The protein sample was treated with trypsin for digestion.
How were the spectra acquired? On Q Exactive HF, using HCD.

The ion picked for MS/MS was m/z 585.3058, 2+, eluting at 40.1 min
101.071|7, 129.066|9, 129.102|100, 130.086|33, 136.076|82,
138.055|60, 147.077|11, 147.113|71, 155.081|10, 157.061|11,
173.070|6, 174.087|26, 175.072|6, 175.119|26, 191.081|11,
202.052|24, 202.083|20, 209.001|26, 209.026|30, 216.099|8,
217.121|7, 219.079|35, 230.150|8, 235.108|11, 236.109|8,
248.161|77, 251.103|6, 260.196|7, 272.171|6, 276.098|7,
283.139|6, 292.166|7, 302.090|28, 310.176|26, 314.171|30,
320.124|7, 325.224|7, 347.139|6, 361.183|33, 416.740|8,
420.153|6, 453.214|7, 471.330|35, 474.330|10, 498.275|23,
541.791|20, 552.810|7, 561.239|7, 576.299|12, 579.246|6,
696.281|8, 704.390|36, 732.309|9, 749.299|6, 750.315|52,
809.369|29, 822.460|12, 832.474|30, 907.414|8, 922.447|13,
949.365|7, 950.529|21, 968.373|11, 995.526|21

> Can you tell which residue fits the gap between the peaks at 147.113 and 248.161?
The spacing of 101.048 matches threonine (T), whose residue mass is 101.048.

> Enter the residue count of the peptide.
Residue count: 10.

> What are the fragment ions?
129.102 = y1-18, 130.086 = y1-17, 136.076 = Imm-Y, 147.077 = a2, 147.113 = y1, 157.061 = b2-18, 175.072 = b2, 230.150 = y2-18, 248.161 = y2, 251.103 = internal SY, 292.166 = internal YK, 320.124 = b3-18, 416.740 = y7(2+), 453.214 = b8-17(2+), 474.330 = y4, 498.275 = y8(2+), 541.791 = y9(2+), 576.299 = p-18(2+), 696.281 = b6, 704.390 = y6, 809.369 = b7, 832.474 = y7, 922.447 = b8, 995.526 = y8

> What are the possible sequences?
SSYKDDLITK
Confidence in the match: 99%
Also possible: none found

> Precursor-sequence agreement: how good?
m/z (calc) = 585.3061; error = -0.4 ppm.